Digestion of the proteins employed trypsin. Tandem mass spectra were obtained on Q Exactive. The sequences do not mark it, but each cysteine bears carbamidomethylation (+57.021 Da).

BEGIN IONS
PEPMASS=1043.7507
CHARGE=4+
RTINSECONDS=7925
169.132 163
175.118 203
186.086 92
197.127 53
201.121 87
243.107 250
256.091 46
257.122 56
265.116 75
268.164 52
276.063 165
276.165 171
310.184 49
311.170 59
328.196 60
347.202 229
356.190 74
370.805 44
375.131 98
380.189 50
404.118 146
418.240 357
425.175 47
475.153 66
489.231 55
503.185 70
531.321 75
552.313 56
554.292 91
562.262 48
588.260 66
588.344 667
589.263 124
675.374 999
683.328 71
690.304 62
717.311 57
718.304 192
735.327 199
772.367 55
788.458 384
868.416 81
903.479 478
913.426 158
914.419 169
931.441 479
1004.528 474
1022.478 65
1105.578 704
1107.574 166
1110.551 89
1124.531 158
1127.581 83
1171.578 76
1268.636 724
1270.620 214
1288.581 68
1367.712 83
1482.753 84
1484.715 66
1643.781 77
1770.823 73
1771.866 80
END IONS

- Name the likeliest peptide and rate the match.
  {"ANGISYEPVPVATNAEGQQQYLAGACDVYTTDISGLAATR": "99%"}

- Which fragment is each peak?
  y1 (175.12); y2 (276.17); y3 (347.20); y4 (418.24); y5 (531.32); y6 (588.34); y7 (675.37); y8 (788.46); y9 (903.48); y10 (1004.53); y11 (1105.58); y12 (1268.64); y13 (1367.71); y17 (1770.82); b2 (186.09); b3 (243.11); b4 (356.19); b7 (735.33); b9 (931.44); b15 (1484.72); b6-NH3 (589.26); b7-H2O (717.31); b7-NH3 (718.30); b9-H2O (913.43); b9-NH3 (914.42); b11-NH3 (1110.55); a4 (328.20); PV-CO internal (169.13); PV internal (197.13); IS internal (201.12); QQ internal (257.12); YT internal (265.12); PVA internal (268.16); CD internal (276.06); CDV internal (375.13); GACD internal (404.12); YEPV internal (489.23); PVATNA internal (554.29)

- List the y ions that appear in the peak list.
  y1, y2, y3, y4, y5, y6, y7, y8, y9, y10, y11, y12, y13 and y17.